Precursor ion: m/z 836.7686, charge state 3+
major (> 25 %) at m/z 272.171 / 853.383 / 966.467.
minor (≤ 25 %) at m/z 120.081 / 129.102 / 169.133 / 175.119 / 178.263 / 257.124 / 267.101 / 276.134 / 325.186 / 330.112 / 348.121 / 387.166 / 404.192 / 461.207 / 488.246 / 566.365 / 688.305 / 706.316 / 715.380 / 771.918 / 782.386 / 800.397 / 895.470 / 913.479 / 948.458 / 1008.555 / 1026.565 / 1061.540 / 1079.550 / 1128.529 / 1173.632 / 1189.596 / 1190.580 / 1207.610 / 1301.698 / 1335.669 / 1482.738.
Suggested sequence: EAM(ox)LKPNIIFQQLLFW(diox)TDPR, 90%
Calculated monoisotopic mass: 2507.2883 Da | Explained intensity: 92% | Species: Saccharomyces cerevisiae | Neutral mass: 2507.284 Da | Residues the ladder does not order: E1-M3, K5-N7, T17-D18
Interpreted peaks: 175.119 = y1; 272.171 = y2; 488.246 = y4; 706.316 = y5; 853.383 = y6; 966.467 = y7; 1079.550 = y8; 1207.610 = y9; 1335.669 = y10; 1482.738 = y11; 348.121 = b3; 461.207 = b4; 800.397 = b7; 913.479 = b8; 1026.565 = b9; 1173.632 = b10; 1301.698 = b11; 715.380 = b12^2+; 771.918 = b13^2+; 688.305 = y5-H2O; 948.458 = y7-H2O; 1189.596 = y9-H2O; 1190.580 = y9-NH3; 330.112 = b3-H2O; 782.386 = b7-H2O; 895.470 = b8-H2O; 1008.555 = b9-H2O; 257.124 = internal QQ; 276.134 = internal FQ; 325.186 = internal PNI; 404.192 = internal FQQ; 120.081 = imm(F)

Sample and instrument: Sample organism: Saccharomyces cerevisiae. The sample was digested using trypsin. Mass spectrometer: Orbitrap Fusion Lumos.